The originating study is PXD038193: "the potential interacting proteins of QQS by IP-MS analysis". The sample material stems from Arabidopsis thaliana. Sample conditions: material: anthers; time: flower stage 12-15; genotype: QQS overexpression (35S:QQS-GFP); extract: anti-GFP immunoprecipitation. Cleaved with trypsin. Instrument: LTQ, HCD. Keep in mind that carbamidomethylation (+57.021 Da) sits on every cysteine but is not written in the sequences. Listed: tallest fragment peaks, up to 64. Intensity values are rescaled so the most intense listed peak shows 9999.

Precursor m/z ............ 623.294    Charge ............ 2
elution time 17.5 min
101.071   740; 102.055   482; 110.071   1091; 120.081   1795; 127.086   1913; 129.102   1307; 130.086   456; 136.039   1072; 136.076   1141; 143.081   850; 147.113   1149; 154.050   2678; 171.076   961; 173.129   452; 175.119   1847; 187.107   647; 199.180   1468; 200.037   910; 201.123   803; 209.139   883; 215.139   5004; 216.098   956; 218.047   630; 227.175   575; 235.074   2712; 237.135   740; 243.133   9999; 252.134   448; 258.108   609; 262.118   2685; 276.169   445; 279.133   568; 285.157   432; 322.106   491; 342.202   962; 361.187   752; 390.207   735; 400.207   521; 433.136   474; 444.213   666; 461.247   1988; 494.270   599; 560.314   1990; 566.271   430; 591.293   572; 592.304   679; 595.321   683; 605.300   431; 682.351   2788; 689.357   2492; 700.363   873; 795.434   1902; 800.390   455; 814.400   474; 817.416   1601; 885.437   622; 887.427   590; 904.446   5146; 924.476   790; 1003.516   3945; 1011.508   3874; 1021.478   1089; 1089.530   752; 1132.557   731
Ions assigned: 175.119 -> y1 +R, 494.270 -> y4 +GYV, 595.321 -> y5 +T, 682.351 -> y6 +S, 795.434 -> y7 +L, 924.476 -> y8 +E, 1011.508 -> y9 +S, 235.074 -> b2 +SM(+15.99), 322.106 -> b3 +S, 171.076 -> b2-CH4SO, 258.108 -> b3-CH4SO, 433.136 -> b4-H2O, 591.293 -> precursor-CH4SO^2, 102.055 -> immonium E, 136.076 -> immonium Y
Likeliest peptide: SM(+15.99)SELSTGYVR - 0.99
PTMs: oxidation on M2
Elemental formula: C51H84N14O20S
Theoretical neutral mass: 1244.5707 Da
Intensity explained: 23%
Observed mass: 1244.573 Da
Probably co-isolated: IEVSQEVANTR, 2+, precursor 623.32. Ions: 243.133 -> b2, 342.202 -> b3, 390.207 -> y3, 461.247 -> y4, 560.314 -> y5, 689.357 -> y6, 817.416 -> y7, 904.446 -> y8, 1003.516 -> y9, 1132.557 -> y10